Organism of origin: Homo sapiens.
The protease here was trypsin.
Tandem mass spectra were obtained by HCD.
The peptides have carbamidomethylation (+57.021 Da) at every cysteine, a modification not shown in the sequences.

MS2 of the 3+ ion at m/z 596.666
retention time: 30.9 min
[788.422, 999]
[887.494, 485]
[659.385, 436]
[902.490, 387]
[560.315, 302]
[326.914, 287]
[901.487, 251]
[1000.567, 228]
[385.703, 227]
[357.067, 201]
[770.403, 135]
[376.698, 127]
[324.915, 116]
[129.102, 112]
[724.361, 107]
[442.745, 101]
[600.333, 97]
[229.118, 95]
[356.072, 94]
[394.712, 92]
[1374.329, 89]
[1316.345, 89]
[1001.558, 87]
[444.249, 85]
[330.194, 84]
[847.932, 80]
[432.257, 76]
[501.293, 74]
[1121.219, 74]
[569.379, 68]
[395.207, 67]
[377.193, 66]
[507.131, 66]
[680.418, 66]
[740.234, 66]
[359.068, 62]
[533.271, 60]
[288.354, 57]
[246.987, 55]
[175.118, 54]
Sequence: LRMAQTSLVEVQKER (high, 99%)
Formula: C75H134N24O24S
Calculated mass: 1786.9724 Da
Share of listed intensity explained: 59%
Bond coverage: 8 of 14
Taxon: Homo sapiens
Neutral mass: 1786.976 Da
Order taken from the database: L1-Q5, T6-S7, K13-E14
Explained peaks:
175.118 y1+
432.257 y3+
560.315 y4+
659.385 y5+
330.194 y5++
887.494 y7+
444.249 y7++
600.333 b5+
788.422 b7+
394.712 b7++
901.487 b8+
1000.567 b9+
770.403 b7-H2O+
385.703 b7-H2O++
442.745 b8-NH3++
229.118 VE internal